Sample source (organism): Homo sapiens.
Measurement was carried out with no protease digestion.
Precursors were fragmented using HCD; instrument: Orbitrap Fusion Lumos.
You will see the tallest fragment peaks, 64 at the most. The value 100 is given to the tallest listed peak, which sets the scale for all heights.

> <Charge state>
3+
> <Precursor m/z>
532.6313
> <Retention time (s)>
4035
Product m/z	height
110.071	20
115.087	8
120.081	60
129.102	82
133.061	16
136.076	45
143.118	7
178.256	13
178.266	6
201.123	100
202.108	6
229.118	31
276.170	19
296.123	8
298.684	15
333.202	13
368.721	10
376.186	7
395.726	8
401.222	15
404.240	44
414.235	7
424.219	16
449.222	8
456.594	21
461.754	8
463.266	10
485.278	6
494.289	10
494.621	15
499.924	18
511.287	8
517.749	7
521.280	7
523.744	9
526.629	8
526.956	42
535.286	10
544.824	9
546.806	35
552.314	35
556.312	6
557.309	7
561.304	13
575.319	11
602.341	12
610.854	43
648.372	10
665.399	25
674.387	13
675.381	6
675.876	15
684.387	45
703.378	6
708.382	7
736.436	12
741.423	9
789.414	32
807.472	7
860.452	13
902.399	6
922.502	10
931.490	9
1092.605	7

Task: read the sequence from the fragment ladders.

Since the precursor at m/z 532.6313 has charge 3+, its neutral mass is 1594.872 Da.

Series: y; read from: C-terminus; start: water plus a proton (19.018):
y1 133.061: +114.043 = N
y2 296.123: +163.062 = Y
y3 424.219: +128.096 = K
y4 552.314: +128.095 = K
y5 665.399: +113.085 = L/I
y6 736.436: +71.037 = A
y7 807.472: +71.036 = A
y8 922.502: +115.030 = D
y10 1092.605: +170.103 = tentatively A + V, or G + L/I, order unknown
MH+ minus the last y ion: 503.27 = an unread stretch

b series, read from the N-terminus, starting from a proton (1.007):
b2 229.118: +228.111 = tentatively D + L/I, or E + V, or M + P, order unknown
b3 376.186: +147.068 = F
b5 575.319: +199.133 = tentatively A + K, order unknown
b6 674.387: +99.068 = V
b7 789.414: +115.027 = D
b8 860.452: +71.038 = A
b9 931.490: +71.038 = A

The complement of y 1092.605 lies 128.10 from b 376.186: K
The complement of y 1092.605 lies 71.04 from b 575.319: A

Partial sequence: <gap 228.111>FKAVDAALKKYN. I and L are not distinguished.

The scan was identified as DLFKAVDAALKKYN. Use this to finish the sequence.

228.111 = DL (calculated 228.111)
The peptide's calculated mass is 1594.872 Da.

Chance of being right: 99%
Matched peaks:
imm. F 120.08
y1+ 133.06
imm. Y 136.08
a2+ 201.12
b2+ 229.12
int FK 276.17
y2+ 296.12
y5++ 333.20
y6++ 368.72
b3+ 376.19
y7-NH3++ 395.73
y7++ 404.24
int KAVD 414.24
y3+ 424.22
y12+++ 456.59
y8++ 461.75
y13+++ 494.29
y13+++ isotope 494.62
y9++ 511.29
parent-H2O+++ 526.63
parent-NH3+++ 526.96
y4-NH3+ 535.29
y10++ 546.81
y4+ 552.31
b5-H2O+ 557.31
b5+ 575.32
y11-NH3++ 602.34
y11++ 610.85
y5-NH3+ 648.37
y5+ 665.40
b6+ 674.39
y12-H2O++ 675.38
y12-NH3++ 675.88
y12++ 684.39
y6+ 736.44
b7+ 789.41
y7+ 807.47
b8+ 860.45
y8+ 922.50
b9+ 931.49
y10+ 1092.61